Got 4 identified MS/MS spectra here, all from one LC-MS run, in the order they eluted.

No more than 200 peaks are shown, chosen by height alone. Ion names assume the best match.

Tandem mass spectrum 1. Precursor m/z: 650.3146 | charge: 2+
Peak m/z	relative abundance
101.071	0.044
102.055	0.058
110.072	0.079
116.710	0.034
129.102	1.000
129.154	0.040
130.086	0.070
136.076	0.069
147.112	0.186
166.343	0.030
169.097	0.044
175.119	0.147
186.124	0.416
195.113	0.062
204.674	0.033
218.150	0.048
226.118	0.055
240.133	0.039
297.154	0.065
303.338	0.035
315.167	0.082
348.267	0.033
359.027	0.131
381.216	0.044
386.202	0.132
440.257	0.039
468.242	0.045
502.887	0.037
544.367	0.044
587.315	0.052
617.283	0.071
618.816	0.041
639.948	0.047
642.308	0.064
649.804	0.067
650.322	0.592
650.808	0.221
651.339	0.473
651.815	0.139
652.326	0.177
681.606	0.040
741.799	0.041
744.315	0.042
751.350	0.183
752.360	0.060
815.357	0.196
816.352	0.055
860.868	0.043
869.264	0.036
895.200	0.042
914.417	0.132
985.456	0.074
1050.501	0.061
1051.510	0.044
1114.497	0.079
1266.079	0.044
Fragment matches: 102.055: imm E; 129.102: y_1-H2O; 130.086: y_1-NH3; 136.076: imm Y; 147.112: y_1; 169.097: b_2-NH3; 186.124: b_2; 218.150: y_2; 297.154: b_3-H2O; 315.167: b_3; 381.216: y_3; 386.202: b_4; 468.242: y_4; 744.315: y_6; 815.357: y_7; 914.417: y_8; 985.456: y_9; 1050.501: y_10-CH4SO; 1051.510: y_10-CH4SO M+1; 1114.497: y_10
Peptide matches:
- GKEAVAM(ox)ESYAK [0.99]
Chemical formula: C55H90N14O20S | Order not fixed by the main ion series: G1-K2, M7-E8

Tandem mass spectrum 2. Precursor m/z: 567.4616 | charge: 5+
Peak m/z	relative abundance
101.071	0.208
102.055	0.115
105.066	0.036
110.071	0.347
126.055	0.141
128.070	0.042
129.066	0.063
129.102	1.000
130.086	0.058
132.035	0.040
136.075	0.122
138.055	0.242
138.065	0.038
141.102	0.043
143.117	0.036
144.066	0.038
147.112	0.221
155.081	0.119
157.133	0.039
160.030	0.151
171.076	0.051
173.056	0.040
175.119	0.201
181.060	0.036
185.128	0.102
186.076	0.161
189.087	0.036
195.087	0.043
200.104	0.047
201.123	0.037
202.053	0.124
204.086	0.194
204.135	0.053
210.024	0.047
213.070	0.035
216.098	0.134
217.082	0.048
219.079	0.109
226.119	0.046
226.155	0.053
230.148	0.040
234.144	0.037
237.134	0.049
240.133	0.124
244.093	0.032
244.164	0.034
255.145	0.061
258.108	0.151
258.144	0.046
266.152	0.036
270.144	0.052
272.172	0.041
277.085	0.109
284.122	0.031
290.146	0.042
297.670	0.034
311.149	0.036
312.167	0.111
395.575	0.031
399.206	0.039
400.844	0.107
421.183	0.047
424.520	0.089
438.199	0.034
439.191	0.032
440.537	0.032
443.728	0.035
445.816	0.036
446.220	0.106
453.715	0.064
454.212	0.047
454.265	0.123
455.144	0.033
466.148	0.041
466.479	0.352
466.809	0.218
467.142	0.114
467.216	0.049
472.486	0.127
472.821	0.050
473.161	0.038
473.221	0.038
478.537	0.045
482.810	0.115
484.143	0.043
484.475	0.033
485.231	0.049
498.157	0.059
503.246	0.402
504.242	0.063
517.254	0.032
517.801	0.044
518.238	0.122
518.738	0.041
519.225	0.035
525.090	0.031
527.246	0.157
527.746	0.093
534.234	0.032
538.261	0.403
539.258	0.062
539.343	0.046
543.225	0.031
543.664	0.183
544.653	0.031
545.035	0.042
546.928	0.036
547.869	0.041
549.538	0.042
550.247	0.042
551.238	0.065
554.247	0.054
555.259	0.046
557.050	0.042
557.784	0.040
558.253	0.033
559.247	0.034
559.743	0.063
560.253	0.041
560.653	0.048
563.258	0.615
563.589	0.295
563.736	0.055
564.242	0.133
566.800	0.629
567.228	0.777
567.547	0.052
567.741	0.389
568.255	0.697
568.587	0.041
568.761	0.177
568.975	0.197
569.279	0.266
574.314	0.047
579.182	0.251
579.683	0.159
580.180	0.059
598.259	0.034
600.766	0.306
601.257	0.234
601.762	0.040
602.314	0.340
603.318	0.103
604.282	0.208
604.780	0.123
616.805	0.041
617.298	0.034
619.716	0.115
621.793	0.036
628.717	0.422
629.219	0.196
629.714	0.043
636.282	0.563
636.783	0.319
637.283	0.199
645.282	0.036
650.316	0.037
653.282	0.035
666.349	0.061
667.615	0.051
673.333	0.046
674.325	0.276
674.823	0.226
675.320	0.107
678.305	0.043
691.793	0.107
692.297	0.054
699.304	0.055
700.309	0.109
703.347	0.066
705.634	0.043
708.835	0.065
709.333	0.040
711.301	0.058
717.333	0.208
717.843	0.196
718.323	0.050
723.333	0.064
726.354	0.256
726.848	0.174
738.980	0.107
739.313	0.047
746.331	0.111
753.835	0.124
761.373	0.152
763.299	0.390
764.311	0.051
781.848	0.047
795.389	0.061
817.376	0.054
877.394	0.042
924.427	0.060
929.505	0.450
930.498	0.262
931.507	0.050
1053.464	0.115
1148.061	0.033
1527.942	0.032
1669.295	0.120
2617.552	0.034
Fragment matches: 101.071: imm Q; 102.055: imm E; 110.071: imm H; 230.148: b_2; 237.134: y_2-H2O; 240.133: internal GVT-H2O; 255.145: y_2; 258.144: internal GVT; 284.122: internal PEG; 312.167: y_3; 400.844: y_10^3+; 421.183: internal PEGH; 424.520: y_11^3+; 446.220: b_4; 453.715: y_8-H2O^2+; 454.212: y_8-H2O^2+ M+1; 467.216: y_12^3+; 485.231: b_5-H2O; 503.246: b_5; 518.238: y_9-H2O^2+; 518.738: y_9-H2O^2+ M+1; 527.246: y_9^2+; 527.746: y_9^2+ M+1; 538.261: y_5; 568.761: y_10-CH4SO^2+; 574.314: a_6; 600.766: y_10^2+; 602.314: b_6; 603.318: b_6 M+1; 604.282: y_11-CH4SO^2+; 604.780: y_11-CH4SO^2+ M+1; 616.805: b_12^2+; 636.282: y_11^2+; 636.783: y_11^2+ M+1; 637.283: y_11^2+ M+2; 666.349: y_6; 674.325: b_13^2+; 674.823: b_13^2+ M+1; 675.320: b_13^2+ M+2; 691.793: y_12-NH3^2+; 692.297: y_12-NH3^2+ M+1; 700.309: y_12^2+; 703.347: b_7; 708.835: b_14-H2O^2+; 709.333: b_14-H2O^2+ M+1; 795.389: y_7; 817.376: b_16^2+; 924.427: y_8; 1053.464: y_9
Peptide matches:
- KTSEGVTNEKGTDSQAM(ox)EEEKPEGHV [0.99]
Chemical formula: C114H185N33O49S | Order not fixed by the main ion series: K1-T2, S3-E4, N8-T12, P22-E23, H25-V26

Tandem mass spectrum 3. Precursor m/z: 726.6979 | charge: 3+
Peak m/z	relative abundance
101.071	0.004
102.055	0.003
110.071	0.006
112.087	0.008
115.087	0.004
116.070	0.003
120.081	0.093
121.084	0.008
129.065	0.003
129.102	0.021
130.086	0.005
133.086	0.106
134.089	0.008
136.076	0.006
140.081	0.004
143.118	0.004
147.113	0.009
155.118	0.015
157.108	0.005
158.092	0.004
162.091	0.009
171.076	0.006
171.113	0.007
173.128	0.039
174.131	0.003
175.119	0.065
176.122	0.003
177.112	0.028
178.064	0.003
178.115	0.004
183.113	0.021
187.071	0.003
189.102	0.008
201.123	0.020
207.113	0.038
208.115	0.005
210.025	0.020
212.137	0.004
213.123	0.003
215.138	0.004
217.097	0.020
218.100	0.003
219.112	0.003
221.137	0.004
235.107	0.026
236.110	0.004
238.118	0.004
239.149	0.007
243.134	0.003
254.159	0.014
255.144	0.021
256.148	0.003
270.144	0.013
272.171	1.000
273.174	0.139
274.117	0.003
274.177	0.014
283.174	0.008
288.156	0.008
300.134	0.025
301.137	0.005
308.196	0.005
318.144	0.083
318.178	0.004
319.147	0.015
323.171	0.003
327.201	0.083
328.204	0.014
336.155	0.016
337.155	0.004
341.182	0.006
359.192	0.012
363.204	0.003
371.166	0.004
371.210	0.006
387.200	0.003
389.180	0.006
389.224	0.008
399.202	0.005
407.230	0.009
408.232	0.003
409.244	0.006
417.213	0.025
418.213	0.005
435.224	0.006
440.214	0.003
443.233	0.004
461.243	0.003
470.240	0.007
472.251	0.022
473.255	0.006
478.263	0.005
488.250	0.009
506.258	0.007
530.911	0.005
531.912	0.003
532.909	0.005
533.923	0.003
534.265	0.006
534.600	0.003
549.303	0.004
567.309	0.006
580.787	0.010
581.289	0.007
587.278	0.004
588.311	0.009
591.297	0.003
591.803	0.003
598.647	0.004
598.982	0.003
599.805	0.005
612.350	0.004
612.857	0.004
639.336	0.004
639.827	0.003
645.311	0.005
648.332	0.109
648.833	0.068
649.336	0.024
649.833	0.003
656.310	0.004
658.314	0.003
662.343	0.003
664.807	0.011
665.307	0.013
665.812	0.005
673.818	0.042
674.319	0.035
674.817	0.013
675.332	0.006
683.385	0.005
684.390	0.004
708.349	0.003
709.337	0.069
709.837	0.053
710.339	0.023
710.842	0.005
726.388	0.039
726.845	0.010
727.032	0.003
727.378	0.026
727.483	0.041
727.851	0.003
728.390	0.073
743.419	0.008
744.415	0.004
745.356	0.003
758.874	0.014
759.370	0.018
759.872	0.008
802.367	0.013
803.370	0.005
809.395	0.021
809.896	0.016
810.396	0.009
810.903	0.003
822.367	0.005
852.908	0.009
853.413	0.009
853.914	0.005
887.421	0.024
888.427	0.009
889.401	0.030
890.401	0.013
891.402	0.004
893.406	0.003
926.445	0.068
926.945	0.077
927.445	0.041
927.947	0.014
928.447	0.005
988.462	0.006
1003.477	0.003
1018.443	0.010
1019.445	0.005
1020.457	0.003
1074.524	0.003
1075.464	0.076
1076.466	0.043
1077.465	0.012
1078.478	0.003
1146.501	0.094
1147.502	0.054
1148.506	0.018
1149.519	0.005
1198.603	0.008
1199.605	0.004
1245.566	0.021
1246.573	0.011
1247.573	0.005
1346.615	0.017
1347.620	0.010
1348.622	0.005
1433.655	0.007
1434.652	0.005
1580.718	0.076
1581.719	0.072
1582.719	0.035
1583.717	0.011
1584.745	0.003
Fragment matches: 101.071: internal AG-CO; 102.055: imm E; 112.087: imm R-NH3; 120.081: imm F; 121.084: imm F M+1; 129.065: internal AG; 143.118: a_2; 157.108: y_1-H2O; 158.092: y_1-NH3; 171.113: b_2; 173.128: internal TV-CO; 174.131: internal TV-CO M+1; 175.119: y_1; 176.122: y_1 M+1; 183.113: internal TV-H2O; 187.071: internal GE; 201.123: internal TV; 207.113: internal FS-CO; 208.115: internal FS-CO M+1; 217.097: internal FS-H2O; 218.100: internal FS-H2O M+1; 235.107: internal FS; 236.110: internal FS M+1; 254.159: y_2-H2O; 255.144: y_2-NH3; 256.148: y_2-NH3 M+1; 270.144: internal STV-H2O; 272.171: y_2; 273.174: y_2 M+1; 274.177: y_2 M+2; 288.156: internal STV; 318.144: internal FST-H2O; 319.147: internal FST-H2O M+1; 323.171: b_6-NH3^2+; 336.155: internal FST; 337.155: internal FST M+1; 359.192: internal STVA; 363.204: y_6-H2O^2+; 387.200: y_3; 435.224: internal FSTV; 472.251: internal DTVR; 473.255: internal DTVR M+1; 580.787: y_11^2+; 581.289: y_11^2+ M+1; 645.311: y_12^2+; 664.807: y_13-H2O^2+; 665.307: y_13-NH3^2+; 665.812: y_13-NH3^2+ M+1; 673.818: y_13^2+; 674.319: y_13^2+ M+1; 674.817: y_13^2+ M+2; 709.337: y_14^2+; 709.837: y_14^2+ M+1; 710.339: y_14^2+ M+2; 710.842: y_14^2+ M+3; 743.419: y_6; 758.874: y_15^2+; 759.370: y_15^2+ M+1; 759.872: y_15^2+ M+2; 809.395: y_16^2+; 809.896: y_16^2+ M+1; 810.396: y_16^2+ M+2; 810.903: y_16^2+ M+3; 852.908: y_17^2+; 853.413: y_17^2+ M+1; 853.914: y_17^2+ M+2; 926.445: y_18^2+; 926.945: y_18^2+ M+1; 927.445: y_18^2+ M+2; 927.947: y_18^2+ M+3
Peptide matches:
- AVRFSTVAGESGSADTVRDPR [0.90]
Chemical formula: C90H148N30O33 | Order not fixed by the main ion series: A1-V2, S11-D15, T16-R18

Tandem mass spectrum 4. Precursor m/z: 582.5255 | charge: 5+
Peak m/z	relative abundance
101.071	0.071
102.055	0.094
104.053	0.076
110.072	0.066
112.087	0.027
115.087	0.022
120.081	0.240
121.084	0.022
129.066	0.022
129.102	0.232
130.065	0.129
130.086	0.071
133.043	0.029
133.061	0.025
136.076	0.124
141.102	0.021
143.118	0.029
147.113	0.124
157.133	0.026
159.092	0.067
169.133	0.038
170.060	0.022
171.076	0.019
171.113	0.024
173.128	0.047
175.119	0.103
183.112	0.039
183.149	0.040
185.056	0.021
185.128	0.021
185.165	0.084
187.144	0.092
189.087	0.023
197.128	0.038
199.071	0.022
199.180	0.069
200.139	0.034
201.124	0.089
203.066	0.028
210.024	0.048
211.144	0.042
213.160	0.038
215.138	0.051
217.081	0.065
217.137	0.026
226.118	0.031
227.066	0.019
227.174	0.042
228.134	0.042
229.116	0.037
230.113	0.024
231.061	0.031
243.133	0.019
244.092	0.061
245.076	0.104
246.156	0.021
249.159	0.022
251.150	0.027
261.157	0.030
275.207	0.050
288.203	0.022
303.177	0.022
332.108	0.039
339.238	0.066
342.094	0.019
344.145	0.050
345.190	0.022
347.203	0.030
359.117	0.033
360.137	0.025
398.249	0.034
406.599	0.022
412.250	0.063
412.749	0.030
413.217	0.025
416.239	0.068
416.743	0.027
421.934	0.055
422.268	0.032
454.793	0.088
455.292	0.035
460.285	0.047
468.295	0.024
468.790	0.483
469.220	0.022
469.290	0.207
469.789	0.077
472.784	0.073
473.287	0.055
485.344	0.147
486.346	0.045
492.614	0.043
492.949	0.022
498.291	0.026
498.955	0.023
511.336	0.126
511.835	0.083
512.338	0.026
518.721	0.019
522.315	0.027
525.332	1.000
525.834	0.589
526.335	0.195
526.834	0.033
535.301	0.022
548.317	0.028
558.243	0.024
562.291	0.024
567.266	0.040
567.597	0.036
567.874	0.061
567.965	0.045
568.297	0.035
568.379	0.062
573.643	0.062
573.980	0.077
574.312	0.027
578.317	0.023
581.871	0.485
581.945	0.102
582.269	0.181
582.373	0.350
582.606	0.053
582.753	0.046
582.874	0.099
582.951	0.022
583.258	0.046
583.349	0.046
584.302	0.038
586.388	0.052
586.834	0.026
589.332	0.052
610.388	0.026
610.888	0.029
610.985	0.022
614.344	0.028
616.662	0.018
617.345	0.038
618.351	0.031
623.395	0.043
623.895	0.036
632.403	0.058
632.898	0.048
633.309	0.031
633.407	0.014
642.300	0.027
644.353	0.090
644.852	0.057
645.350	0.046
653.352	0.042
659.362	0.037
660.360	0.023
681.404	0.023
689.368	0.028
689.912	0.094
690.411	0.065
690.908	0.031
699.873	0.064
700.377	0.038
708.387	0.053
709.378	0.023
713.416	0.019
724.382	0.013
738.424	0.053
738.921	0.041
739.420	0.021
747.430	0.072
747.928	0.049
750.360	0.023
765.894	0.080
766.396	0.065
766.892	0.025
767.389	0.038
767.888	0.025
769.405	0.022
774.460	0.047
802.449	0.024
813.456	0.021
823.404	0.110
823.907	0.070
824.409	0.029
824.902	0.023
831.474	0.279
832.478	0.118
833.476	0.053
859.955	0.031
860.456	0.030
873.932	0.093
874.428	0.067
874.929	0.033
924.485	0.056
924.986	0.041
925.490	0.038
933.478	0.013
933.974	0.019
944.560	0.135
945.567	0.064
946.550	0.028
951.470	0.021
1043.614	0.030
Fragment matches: 101.071: imm Q; 102.055: imm E; 104.053: imm M; 112.087: imm R-NH3; 129.102: y_1-H2O; 130.086: y_1-NH3; 143.118: internal LG-CO; 147.113: y_1; 171.113: internal LG; 183.149: internal PL-CO; 185.165: internal VL-CO; 187.144: internal LT-CO; 189.087: internal TD-CO; 197.128: internal LT-H2O; 199.071: internal TD-H2O; 199.180: internal LL-CO; 201.124: internal EV-CO; 203.066: internal DD-CO; 211.144: internal PL; 213.160: internal VL; 215.138: internal LT; 217.081: internal TD; 227.066: internal DE-H2O; 227.174: internal LL; 228.134: internal LGG; 229.116: internal EV; 231.061: internal DD; 244.092: internal DQ; 245.076: internal DE; 275.207: y_2; 332.108: internal TDD; 339.238: internal PLK; 344.145: internal DEV; 359.117: internal DDQ; 412.250: b_7^2+; 412.749: b_7^2+ M+1; 416.239: y_8^2+; 416.743: y_8^2+ M+1; 421.934: b_11^3+; 422.268: b_11^3+ M+1; 460.285: b_12^3+; 468.790: b_8^2+; 469.290: b_8^2+ M+1; 469.789: b_8^2+ M+2; 472.784: y_9^2+; 473.287: y_9^2+ M+1; 485.344: y_4; 486.346: y_4 M+1; 522.315: y_10^2+; 525.332: b_9^2+; 525.834: b_9^2+ M+1; 526.335: b_9^2+ M+2; 526.834: b_9^2+ M+3; 568.379: y_5-H2O; 578.317: y_11-NH3^2+; 586.388: y_5; 586.834: y_11^2+; 623.395: b_11-H2O^2+; 623.895: b_11-H2O^2+ M+1; 632.403: b_11^2+; 644.353: y_12^2+; 644.852: y_12^2+ M+1; 645.350: y_12^2+ M+2; 681.404: b_12-NH3^2+; 689.912: b_12^2+; 690.411: b_12^2+ M+1; 690.908: b_12^2+ M+2; 699.873: y_13-NH3^2+; 700.377: y_13-NH3^2+ M+1; 708.387: y_13^2+; 738.424: b_13-H2O^2+; 738.921: b_13-H2O^2+ M+1; 739.420: b_13-H2O^2+ M+2; 747.430: b_13^2+; 747.928: b_13^2+ M+1; 765.894: y_14^2+; 766.396: y_14^2+ M+1; 766.892: y_14^2+ M+2; 767.389: y_14^2+ M+3; 774.460: y_7; 802.449: b_14-H2O^2+; 813.456: y_8-H2O; 823.404: y_15^2+; 823.907: y_15^2+ M+1; 824.409: y_15^2+ M+2; 831.474: y_8; 832.478: y_8 M+1; 833.476: y_8 M+2; 859.955: b_15-H2O^2+; 860.456: b_15-H2O^2+ M+1; 873.932: y_16^2+; 874.428: y_16^2+ M+1; 874.929: y_16^2+ M+2; 924.485: b_16-H2O^2+; 924.986: b_16-H2O^2+ M+1; 925.490: b_16-H2O^2+ M+2; 933.478: b_16^2+; 933.974: b_16^2+ M+1; 944.560: y_9; 945.567: y_9 M+1; 1043.614: y_10
Peptide matches:
- TRRPNVVLLLTDDQDEVLGGMTPLKK [0.99]
Chemical formula: C126H218N36O40S | Order not fixed by the main ion series: T1-V7, G20-M21, P23-L24

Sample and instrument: Biological source: Homo sapiens. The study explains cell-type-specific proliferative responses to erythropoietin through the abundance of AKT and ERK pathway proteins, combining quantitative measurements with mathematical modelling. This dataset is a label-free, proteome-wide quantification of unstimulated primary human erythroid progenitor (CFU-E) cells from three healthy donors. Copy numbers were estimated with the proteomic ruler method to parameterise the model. The sample: strain: primary erythroid progenitor (CFU-E) cells; material: whole cell lysate; clinical group: healthy donor; treatment: unstimulated, growth factor deprived; method: label-free LC-MS/MS, Q Exactive. Fragmentation = HCD.